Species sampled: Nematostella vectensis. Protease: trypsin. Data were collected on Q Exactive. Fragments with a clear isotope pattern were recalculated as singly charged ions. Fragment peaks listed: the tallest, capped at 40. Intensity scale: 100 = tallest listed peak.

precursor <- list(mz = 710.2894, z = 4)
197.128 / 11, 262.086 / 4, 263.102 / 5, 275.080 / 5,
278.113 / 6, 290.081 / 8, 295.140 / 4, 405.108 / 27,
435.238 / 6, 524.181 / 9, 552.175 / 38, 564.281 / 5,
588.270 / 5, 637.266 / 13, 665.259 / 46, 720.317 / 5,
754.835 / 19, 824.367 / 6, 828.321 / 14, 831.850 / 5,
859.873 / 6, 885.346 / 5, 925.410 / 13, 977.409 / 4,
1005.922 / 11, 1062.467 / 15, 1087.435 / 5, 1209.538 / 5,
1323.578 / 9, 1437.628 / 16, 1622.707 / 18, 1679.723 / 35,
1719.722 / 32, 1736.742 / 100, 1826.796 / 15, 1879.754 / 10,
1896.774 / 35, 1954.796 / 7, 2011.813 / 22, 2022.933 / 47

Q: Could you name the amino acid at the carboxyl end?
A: Residue: lysine (K).

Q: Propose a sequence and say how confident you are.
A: C[Carbamidomethyl]EDFIYGGC[Carbamidomethyl]GGNANNFHTMEEC[Carbamidomethyl]KK
Confidence in the match: secure

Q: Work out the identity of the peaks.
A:
* 435.238 = y3+
* 564.281 = y4+
* 824.367 = y6+
* 925.410 = y7+
* 1062.467 = y8+
* 1209.538 = y9+
* 1323.578 = y10+
* 1437.628 = y11+
* 754.835 = y12++
* 1622.707 = y13+
* 1679.723 = y14+
* 1736.742 = y15+
* 1896.774 = y16+
* 977.409 = y17++
* 1005.922 = y18++
* 1087.435 = y19++
* 290.081 = b2+
* 405.108 = b3+
* 552.175 = b4+
* 665.259 = b5+
* 828.321 = b6+
* 885.346 = b7+
* 831.850 = y14-NH3++
* 1719.722 = y15-NH3+
* 859.873 = y15-H2O++
* 1879.754 = y16-NH3+
* 262.086 = a2+
* 524.181 = a4+
* 637.266 = a5+
* 263.102 = DF internal
* 275.080 = GGC[Carbamidomethyl] internal
* 278.113 = YGG internal